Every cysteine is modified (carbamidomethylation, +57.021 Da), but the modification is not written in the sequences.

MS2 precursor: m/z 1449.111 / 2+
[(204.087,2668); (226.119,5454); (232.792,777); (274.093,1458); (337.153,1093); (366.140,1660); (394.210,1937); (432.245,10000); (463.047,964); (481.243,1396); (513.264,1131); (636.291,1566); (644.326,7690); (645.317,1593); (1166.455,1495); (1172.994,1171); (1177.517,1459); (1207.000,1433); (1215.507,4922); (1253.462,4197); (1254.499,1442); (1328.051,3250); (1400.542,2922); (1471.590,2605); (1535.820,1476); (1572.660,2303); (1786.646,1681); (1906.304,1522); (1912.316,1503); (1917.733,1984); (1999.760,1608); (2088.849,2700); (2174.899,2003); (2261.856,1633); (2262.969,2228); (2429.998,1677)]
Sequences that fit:
- (ac)-AEPQPASSGLTDETAFSCCSDPDPSTK: good, 90%
Molecular formula: C118H181N31O50S2; Monoisotopic mass: 2896.2015 Da; Bonds covered: 12 of 26; Taxon: Mus musculus; Observed mass: 2896.207 Da
Fragment annotation: 226.119 is int PQ | 394.210 is int PQPA | 432.245 is y(4) | 481.243 is int PQPAS | 513.264 is int PASSGL | 636.291 is b(6) | 644.326 is y(6) | 1166.455 is y(10) | 1207.000 is y(23)-NH3++ | 1215.507 is y(23)++ | 1253.462 is y(11) | 1328.051 is y(25)++ | 1400.542 is y(12) | 1471.590 is y(13) | 1572.660 is y(14) | 1917.733 is y(17) | 2174.899 is y(20) | 2429.998 is y(23)

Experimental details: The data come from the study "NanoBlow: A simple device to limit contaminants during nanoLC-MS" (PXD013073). The origin of the sample is Mus musculus. Proteins were digested with trypsin. How were the spectra acquired? On Q Exactive, using HCD.